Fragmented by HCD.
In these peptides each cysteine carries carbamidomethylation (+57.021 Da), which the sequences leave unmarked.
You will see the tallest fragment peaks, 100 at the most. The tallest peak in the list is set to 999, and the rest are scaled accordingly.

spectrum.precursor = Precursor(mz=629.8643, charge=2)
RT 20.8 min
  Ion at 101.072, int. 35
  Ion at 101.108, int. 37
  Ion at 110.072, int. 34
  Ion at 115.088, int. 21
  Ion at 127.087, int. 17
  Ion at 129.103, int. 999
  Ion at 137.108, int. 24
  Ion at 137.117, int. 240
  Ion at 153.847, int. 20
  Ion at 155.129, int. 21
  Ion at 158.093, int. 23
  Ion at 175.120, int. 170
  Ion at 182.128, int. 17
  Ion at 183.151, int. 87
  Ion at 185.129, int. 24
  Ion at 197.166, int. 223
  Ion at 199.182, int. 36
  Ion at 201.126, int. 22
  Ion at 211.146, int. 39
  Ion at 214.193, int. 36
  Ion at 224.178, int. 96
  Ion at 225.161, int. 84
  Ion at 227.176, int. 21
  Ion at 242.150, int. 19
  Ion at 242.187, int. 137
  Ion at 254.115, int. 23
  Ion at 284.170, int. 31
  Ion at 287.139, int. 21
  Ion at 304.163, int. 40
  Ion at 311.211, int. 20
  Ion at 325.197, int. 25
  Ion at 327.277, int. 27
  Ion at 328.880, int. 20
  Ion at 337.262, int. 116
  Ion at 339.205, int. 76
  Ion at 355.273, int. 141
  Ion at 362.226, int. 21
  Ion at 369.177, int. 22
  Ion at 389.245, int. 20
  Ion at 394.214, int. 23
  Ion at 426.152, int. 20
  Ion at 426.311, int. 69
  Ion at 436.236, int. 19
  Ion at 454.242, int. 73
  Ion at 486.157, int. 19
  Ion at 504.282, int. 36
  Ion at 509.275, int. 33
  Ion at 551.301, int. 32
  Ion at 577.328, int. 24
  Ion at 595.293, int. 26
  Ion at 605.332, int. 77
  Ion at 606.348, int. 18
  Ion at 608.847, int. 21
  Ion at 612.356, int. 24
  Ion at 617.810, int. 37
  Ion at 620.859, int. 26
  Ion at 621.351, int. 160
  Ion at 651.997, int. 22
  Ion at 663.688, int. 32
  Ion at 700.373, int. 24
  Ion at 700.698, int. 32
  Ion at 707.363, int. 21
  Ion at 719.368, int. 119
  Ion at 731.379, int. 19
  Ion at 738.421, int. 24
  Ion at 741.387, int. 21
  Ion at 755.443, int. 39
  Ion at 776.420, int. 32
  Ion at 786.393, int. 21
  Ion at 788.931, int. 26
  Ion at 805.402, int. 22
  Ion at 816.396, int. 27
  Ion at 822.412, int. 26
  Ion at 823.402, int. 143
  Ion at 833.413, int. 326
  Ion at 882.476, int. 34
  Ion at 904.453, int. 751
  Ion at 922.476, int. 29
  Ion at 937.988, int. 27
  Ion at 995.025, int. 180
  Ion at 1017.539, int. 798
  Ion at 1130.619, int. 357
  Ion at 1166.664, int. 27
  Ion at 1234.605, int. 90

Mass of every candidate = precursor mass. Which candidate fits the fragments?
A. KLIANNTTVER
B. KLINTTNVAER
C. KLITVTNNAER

It's A: KLIANNTTVER. Matches (b and y ions) = 14 for A, 8 for B and 8 for C.

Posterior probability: 99%
Assigned peaks: 101.11 = a1+, 158.09 = y1-NH3+, 175.12 = y1+, 185.13 = int IA, 199.18 = int LI-CO, 201.13 = int TV, 214.19 = a2+, 224.18 = b2-H2O+, 225.16 = b2-NH3+, 227.18 = int LI, 242.19 = b2+, 287.14 = y2-NH3+, 304.16 = y2+, 327.28 = a3+, 337.26 = b3-H2O+, 355.27 = b3+, 426.31 = b4+, 504.28 = y4+, 509.28 = y9++, 605.33 = y5+, 620.86 = precursor-H2O++, 621.35 = precursor-NH3++, 719.37 = y6+, 738.42 = b7-NH3+, 755.44 = b7+, 816.40 = y7-NH3+, 833.41 = y7+, 904.45 = y8+, 1017.54 = y9+, 1130.62 = y10+